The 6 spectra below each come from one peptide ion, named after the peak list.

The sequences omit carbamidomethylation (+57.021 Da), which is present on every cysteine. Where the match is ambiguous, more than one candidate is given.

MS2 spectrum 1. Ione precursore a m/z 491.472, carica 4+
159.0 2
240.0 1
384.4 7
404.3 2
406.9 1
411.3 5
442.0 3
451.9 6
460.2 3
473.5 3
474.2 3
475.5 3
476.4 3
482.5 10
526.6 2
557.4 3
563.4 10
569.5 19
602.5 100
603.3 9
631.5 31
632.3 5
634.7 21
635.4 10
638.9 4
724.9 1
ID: ASVEKGDYYEAHQM[Oxidation]YR (99%)
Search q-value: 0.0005
Protein: Golgi to ER traffic protein 4 homolog (GET4, Q7L5D6)
Residues whose order the peaks leave open: E4-D7, Y9-E10, A11-R16
Fragment matches: b2 = 159.0 | y6^2 = 411.3 | y8^2 = 557.4 | y13^3 = 569.5 | y14^3 = 602.5 | y15^3 = 631.5 | y9^2 = 638.9

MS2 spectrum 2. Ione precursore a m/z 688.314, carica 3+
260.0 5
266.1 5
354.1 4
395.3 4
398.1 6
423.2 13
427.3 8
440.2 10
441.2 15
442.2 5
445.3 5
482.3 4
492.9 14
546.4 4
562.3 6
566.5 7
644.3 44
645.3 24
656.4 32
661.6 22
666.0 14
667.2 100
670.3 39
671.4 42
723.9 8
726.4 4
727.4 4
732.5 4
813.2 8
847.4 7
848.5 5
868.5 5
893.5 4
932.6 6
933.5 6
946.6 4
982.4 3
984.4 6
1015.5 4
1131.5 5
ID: REEM[Oxidation]EQLFHDDQGGVTR (90%)
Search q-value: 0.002
Protein: Thyroid receptor-interacting protein 11 (TRIP11, Q15643)
Residues whose order the peaks leave open: R1-M4, E5-L7, Q12-R17
Fragment matches: b3-NH3 = 398.1 | y9^2 = 492.9 | b4 = 562.3 | y10^2 = 566.5 | b10^2 = 666.0 | b11^2 = 723.9 | y7 = 732.5 | y8 = 847.4 | b7 = 932.6 | y9 = 984.4 | y10 = 1131.5

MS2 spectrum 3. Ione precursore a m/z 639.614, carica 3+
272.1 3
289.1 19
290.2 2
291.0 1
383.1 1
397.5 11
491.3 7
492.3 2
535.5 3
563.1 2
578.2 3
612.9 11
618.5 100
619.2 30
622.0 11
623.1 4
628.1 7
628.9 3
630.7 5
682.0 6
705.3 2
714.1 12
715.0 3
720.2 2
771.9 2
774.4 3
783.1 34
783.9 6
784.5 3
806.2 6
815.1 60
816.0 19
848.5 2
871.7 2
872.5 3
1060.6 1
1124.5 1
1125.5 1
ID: GPRPGRGDM[Oxidation]EQNDSDNR (90%)
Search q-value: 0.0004
Protein: Ras GTPase-activating protein-binding protein 2 (G3BP2, Q9UN86)
Residues whose order the peaks leave open: G1-D8, M9-E10, Q11-D13, S14-D15, N16-R17
Fragment matches: y2-NH3 = 272.1 | y2 = 289.1 | b8^2 = 397.5 | y4 = 491.3 | y4 iso1 = 492.3 | b10^2 = 535.5 | y9^2 = 563.1 | b13^2 = 714.1 | b15^2 = 815.1 | y9 = 1124.5 | y9 iso1 = 1125.5

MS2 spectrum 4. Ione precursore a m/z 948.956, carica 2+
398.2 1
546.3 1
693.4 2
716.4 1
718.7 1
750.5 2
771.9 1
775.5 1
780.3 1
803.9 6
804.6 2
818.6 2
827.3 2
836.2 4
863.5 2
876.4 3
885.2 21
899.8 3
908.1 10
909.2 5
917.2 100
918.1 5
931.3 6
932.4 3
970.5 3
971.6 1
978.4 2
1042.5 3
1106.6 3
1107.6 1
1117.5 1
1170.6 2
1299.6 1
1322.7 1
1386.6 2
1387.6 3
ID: LIGNLSEKDM[Oxidation]SM[Oxidation]LEER (90%)
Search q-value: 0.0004
Protein: Cytoskeleton-associated protein 5 (CKAP5, Q14008)
Residues whose order the peaks leave open: G3-N4, L5-K8, M10-M12, L13-R16
Fragment matches: b4 = 398.2 | y4 = 546.3 | y14^2 = 836.2 | b9 = 970.5 | b9 iso1 = 971.6 | y8 = 1042.5

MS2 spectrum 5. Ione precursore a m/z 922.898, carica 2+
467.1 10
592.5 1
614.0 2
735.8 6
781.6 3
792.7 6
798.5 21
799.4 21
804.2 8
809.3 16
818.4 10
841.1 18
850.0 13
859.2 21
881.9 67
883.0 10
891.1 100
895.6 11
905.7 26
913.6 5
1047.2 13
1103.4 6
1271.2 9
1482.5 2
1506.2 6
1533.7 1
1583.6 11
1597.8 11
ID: NM[Oxidation]EKEHM[Oxidation]DAINHDTK (98%)
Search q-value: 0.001
Protein: Structural maintenance of chromosomes protein 3 (SMC3, Q9UQE7)
Residues whose order the peaks leave open: N1-M2, E3-M7, A9-H12
Fragment matches: b7^2 = 467.1 | y7-NH3 = 781.6 | y13^2 = 792.7 | y7 = 798.5 | b14^2 = 850.0 | y8 = 913.6 | b8 = 1047.2 | b12 = 1482.5 | y13 = 1583.6 | b13 = 1597.8

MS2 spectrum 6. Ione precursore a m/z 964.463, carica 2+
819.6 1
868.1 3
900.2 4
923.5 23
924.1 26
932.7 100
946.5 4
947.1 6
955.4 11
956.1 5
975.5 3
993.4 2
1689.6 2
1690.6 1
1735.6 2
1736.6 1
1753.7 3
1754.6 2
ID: ETM[Oxidation]QSLNDRLASYLDR (90%)
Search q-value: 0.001
Protein: Keratin, type I cytoskeletal 18 (KRT18, P05783)
Residues whose order the peaks leave open: T2-D8, R9-D15
Fragment matches: y15^2 = 900.2 | precursor-H2O^2 = 955.4 | y8-H2O = 975.5 | y8 = 993.4 | b15 = 1753.7 | b15 iso1 = 1754.6

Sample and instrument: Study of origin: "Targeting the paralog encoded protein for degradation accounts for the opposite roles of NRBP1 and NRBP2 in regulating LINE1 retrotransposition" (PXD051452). The sample was prepared from Homo sapiens. Proteins were proteolysed with trypsin. Expect fragment mass errors of up to 0.5 m/z.